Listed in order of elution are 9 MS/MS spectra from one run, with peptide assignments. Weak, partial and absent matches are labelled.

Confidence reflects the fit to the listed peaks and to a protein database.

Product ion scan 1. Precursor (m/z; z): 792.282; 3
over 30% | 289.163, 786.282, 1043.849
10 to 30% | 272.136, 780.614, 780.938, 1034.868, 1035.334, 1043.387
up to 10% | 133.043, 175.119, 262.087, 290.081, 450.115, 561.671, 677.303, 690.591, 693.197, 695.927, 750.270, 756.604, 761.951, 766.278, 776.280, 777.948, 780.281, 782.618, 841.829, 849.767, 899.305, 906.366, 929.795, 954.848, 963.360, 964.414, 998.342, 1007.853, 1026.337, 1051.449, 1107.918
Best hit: no reliable match

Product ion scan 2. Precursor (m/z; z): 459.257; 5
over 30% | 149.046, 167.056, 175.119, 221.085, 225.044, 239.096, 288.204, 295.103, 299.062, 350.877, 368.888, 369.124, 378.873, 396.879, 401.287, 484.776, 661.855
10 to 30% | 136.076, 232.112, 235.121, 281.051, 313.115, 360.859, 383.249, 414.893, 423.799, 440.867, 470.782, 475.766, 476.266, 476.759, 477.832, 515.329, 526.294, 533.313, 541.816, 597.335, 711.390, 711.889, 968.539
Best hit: HPIKH(cam)QGLPQEVLNENLLR
Confidence in the match: unlikely, 30%
Competing matches: (cam)-HPIKHQGLPQEVLNENLLR [unlikely, 20%]; HPIK(cam)HQGLPQEVLNENLLR [unlikely, 15%]; something unlisted [unlikely, 35%]
Peaks accounted for, assuming the first:
- 175.119: y1 +R
- 288.204: y2 +L
- 401.287: y3 +L
- 515.329: y4 +N
- 235.121: b2 +HP
- 968.539: b8
- 484.776: b8++
- 597.335: b10++ +PQ
- 661.855: b11++ +E
- 711.390: b12++ +V
- 475.766: b8-H2O++
- 476.266: b8-NH3++
- 711.889: b12++ 13C

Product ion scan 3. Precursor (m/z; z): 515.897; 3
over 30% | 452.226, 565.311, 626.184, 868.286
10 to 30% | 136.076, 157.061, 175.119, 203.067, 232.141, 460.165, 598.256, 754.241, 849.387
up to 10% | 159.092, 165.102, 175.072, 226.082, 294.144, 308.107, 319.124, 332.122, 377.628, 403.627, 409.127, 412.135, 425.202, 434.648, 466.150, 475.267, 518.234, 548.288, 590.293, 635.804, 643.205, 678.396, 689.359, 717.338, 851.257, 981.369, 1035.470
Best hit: C(cam)Q(-nh3)HGC(cam)QNIIGGYR
Confidence in the match: unlikely, 35%
Competing matches: C(cam)Q(-nh3)HGC(cam)QNILGGYR [unlikely, 35%]; something unlisted [unlikely, 30%]
Peaks accounted for, assuming the first:
- 175.119: y1 +R
- 452.226: y4 +GGY
- 565.311: y5 +I
- 678.396: y6 +I
- 409.127: b3 +C(cam)Q(-nh3)H
- 466.150: b4 +G
- 626.184: b5 +C(cam)
- 754.241: b6 +Q
- 377.628: b6++
- 868.286: b7 +N
- 434.648: b7++
- 981.369: b8 +I
- 548.288: y5-NH3
- 851.257: b7-NH3
- 460.165: int. GC(cam)QN
- 136.076: imm(Y)

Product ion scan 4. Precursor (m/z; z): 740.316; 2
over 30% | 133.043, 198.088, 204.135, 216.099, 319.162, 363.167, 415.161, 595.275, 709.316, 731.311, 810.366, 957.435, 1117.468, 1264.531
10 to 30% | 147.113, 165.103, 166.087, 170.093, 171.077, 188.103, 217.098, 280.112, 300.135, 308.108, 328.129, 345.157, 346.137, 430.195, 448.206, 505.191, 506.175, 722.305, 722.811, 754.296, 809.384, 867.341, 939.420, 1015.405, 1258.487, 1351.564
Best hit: QSFC(cam)FTNFEN(deam)GK
Confidence in the match: confident, 99%
Peaks accounted for:
- 147.113: y1 +K
- 204.135: y2 +G
- 319.162: y3 +N(deam)
- 448.206: y4 +E
- 595.275: y5 +F
- 709.316: y6 +N
- 810.366: y7 +T
- 957.435: y8 +F
- 1117.468: y9 +C(cam)
- 1264.531: y10 +F
- 1351.564: y11 +S
- 216.099: b2 +QS
- 363.167: b3 +F
- 430.195: y4-H2O
- 939.420: y8-H2O
- 198.088: b2-H2O
- 345.157: b3-H2O
- 346.137: b3-NH3
- 505.191: b4-H2O
- 506.175: b4-NH3
- 754.296: b6-NH3
- 867.341: b7-H2O
- 1015.405: b8-NH3
- 1258.487: b10-H2O
- 188.103: a2
- 731.311: precursor-H2O++
- 280.112: int. FC(cam)-CO
- 308.108: int. FC(cam)
- 133.043: imm(C(cam))

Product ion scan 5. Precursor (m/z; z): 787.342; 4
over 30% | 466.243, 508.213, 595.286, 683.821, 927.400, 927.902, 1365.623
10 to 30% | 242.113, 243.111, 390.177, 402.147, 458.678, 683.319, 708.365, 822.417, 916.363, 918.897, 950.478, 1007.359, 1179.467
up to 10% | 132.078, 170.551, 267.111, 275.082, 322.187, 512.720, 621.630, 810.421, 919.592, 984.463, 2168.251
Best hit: NC(cam)IDTNEC(cam)VALPGSC(cam)SPGTC(cam)QNLEGSFR picked at isotope +3
Confidence in the match: probable, 90%
Peaks accounted for:
- 322.187: y2 +FR
- 466.243: y4 +GS
- 595.286: y5 +E
- 708.365: y6 +L
- 822.417: y7 +N
- 950.478: y8 +Q
- 1365.623: y12
- 683.319: y12++
- 927.400: y17++
- 275.082: b2 +NC(cam)
- 1007.359: b8
- 918.897: y17-NH3++
- 242.113: int. PGS
- 243.111: int. QN
- 402.147: int. PGSC(cam)
- 683.821: y12++ 13C
- 927.902: y17++ 13C

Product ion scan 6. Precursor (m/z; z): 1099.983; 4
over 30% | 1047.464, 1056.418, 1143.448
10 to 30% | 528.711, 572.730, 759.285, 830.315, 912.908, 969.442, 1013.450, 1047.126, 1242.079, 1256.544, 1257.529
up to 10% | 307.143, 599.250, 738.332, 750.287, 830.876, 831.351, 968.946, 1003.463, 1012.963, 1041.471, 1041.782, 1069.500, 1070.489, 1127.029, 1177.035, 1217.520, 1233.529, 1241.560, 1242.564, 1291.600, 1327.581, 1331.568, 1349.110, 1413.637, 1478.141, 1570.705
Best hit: VGQGHC(cam)VSGM(ox)GFN(deam)KGQYLSLDTEVDEENALSPEAC(cam)YEC(cam)K picked at isotope +1
Confidence in the match: possible, 45%
Competing matches: VGQGHC(cam)VSGM(ox)GFNKGQYLSLDTEVDEENALSPEAC(cam)YEC(cam)K picked at isotope +2 [unlikely, 30%]; VGQGHC(cam)VSGM(ox)GFNKGQ(deam)YLSLDTEVDEENALSPEAC(cam)YEC(cam)K picked at isotope +1 [unlikely, 10%]; something unlisted [unlikely, 15%]
Peaks accounted for, assuming the first:
- 307.143: y2 +C(cam)K
- 599.250: y4 +YE
- 759.285: y5 +C(cam)
- 830.315: y6 +A
- 1056.418: y8 +PE
- 528.711: y8++
- 1143.448: y9 +S
- 1256.544: y10 +L
- 1327.581: y11 +A
- 738.332: b7
- 1233.529: b12
- 831.351: b16++
- 912.908: b17++ +Y
- 969.442: b18++ +L
- 1012.963: b19++ +S
- 1069.500: b20++ +L
- 1127.029: b21++ +D
- 1242.079: b23++ +TE
- 1291.600: b24++ +V
- 1349.110: b25++ +D
- 1413.637: b26++ +E
- 1478.141: b27++ +E
- 1570.705: b29++ +NA
- 1047.464: b29+++

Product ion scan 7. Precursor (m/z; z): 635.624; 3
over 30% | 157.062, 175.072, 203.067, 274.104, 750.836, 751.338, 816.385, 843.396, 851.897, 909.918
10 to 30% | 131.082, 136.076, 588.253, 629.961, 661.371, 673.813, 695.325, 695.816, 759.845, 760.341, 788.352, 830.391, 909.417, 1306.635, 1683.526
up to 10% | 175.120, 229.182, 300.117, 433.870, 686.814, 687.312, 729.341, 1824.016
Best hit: no confident match

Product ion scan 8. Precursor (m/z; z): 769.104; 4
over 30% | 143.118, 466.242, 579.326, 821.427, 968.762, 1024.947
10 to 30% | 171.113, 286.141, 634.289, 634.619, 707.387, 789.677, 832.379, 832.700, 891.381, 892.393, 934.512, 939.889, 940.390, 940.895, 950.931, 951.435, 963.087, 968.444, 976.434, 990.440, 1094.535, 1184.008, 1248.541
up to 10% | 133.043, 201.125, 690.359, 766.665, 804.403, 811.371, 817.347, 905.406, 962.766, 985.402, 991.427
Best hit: unassigned

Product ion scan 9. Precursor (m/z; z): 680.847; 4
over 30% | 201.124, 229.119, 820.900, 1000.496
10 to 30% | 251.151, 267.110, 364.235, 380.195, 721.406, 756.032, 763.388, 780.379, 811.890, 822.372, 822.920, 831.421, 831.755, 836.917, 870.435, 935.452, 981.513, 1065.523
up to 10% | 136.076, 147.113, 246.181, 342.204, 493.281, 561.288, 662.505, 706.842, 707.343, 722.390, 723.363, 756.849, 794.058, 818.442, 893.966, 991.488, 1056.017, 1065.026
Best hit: unassigned

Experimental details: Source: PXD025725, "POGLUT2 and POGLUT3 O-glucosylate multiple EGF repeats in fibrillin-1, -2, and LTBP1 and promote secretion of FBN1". Organism(s): Homo sapiens. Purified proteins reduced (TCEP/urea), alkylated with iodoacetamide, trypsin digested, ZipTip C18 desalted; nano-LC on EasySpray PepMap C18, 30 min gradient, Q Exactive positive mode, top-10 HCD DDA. Recorded for this sample: strain: HEK293T; material: recombinant protein purified from conditioned medium; genotype: wild type; protein: FBN2 C-terminal fragment. The enzyme used for digestion was trypsin. Fragmentation was carried out by HCD, with Q Exactive as the instrument.